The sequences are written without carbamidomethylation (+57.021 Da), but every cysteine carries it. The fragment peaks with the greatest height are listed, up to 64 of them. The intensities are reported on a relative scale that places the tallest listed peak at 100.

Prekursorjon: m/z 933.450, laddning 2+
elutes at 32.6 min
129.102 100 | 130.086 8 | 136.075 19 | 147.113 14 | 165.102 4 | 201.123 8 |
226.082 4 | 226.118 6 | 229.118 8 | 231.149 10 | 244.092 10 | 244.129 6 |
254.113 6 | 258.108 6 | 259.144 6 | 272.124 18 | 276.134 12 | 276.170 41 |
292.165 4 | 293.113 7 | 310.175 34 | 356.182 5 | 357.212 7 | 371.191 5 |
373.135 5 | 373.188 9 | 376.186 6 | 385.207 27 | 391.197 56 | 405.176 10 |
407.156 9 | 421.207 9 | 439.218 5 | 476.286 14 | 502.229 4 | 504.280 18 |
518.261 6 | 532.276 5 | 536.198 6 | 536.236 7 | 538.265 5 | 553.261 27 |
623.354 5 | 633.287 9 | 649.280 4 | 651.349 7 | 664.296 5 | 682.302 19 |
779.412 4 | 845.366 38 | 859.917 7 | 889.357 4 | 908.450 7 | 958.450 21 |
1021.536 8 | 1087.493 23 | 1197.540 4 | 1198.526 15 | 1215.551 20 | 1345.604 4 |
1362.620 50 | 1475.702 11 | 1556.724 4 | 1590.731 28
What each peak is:
147.113 y1
310.175 y2
439.218 y3
553.261 y4
682.302 y5
845.366 y6
958.450 y7
1087.493 y8
1215.551 y9
1362.620 y10
1475.702 y11
1590.731 y12
859.917 y13^2+
276.170 b2
391.197 b3
504.280 b4
651.349 b5
779.412 b6
908.450 b7
1021.536 b8
1556.724 b12
129.102 y1-H2O
130.086 y1-NH3
292.165 y2-H2O
421.207 y3-H2O
536.236 y4-NH3
664.296 y5-H2O
1197.540 y9-H2O
1198.526 y9-NH3
1345.604 y10-NH3
259.144 b2-NH3
373.188 b3-H2O
476.286 a4
623.354 a5
201.123 DI-CO internal
226.082 EN-H2O internal
229.118 DI internal
244.092 EN internal
244.129 KD internal
258.108 QE internal
276.134 FQ internal
293.113 YE internal
357.212 KDI internal
371.191 QEI internal
373.135 ENE internal
376.186 DIF internal
405.176 FQE internal
407.156 YEN internal
518.261 IFQE internal
536.198 YENE internal
136.075 Imm-Y
Best candidate: FKDIFQEIYENEYK
Posterior probability: 0.99
PTMs: none | Molecular formula: C88H124N18O27 | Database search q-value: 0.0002 | Measured neutral mass: 1864.885 Da | Order not fixed by the main ion series: none

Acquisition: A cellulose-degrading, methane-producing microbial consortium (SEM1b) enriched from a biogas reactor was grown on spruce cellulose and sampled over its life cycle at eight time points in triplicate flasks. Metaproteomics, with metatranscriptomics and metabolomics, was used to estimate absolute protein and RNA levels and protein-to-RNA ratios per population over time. Experimental condition: organism: SEM1b microbial consortium (Ruminiclostridium thermocellum, Coprothermobacter proteolyticus, Methanothermobacter thermautotrophicus and others); material: cells from culture; medium: spruce cellulose medium; time: 18 h. Protease for the digest: trypsin. Mass spectrometer Q Exactive, fragmentation HCD.